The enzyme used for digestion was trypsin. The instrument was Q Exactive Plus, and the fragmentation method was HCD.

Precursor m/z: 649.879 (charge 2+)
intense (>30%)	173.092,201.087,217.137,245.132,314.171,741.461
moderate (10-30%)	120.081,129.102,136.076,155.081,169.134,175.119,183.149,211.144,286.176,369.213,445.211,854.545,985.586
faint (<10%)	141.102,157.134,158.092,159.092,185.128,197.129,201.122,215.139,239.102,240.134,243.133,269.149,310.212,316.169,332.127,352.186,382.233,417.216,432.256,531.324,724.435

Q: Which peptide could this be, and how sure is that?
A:
* AEIMIPLVGTVR	0.99

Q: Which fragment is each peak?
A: y1-NH3+ = 158.092 | a2+ = 173.092 | y1+ = 175.119 | internal IP-CO = 183.149 | b2+ = 201.087 | internal TV = 201.122 | internal IP = 211.144 | internal EI-CO = 215.139 | internal IM-CO = 217.137 | internal EI = 243.133 | internal IM = 245.132 | a3+ = 286.176 | internal PLV = 310.212 | b3+ = 314.171 | a4+ = 417.216 | y4+ = 432.256 | b4+ = 445.211 | y5+ = 531.324 | y7-NH3+ = 724.435 | y7+ = 741.461 | y8+ = 854.545 | y9+ = 985.586

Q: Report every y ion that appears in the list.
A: y1, y4, y5, y7, y8 and y9.

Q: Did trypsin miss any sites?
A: None were missed.

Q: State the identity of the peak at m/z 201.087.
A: At m/z 201.087 the ion is b2+, which denotes the first 2 residues (AE), charge 1+.

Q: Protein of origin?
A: Pyruvate, phosphate dikinase (ACCUM_3589, A0A5S4ENP7, Candidatus Accumulibacter), residues 736 to 747 (not unique: other genes encoding it, 1).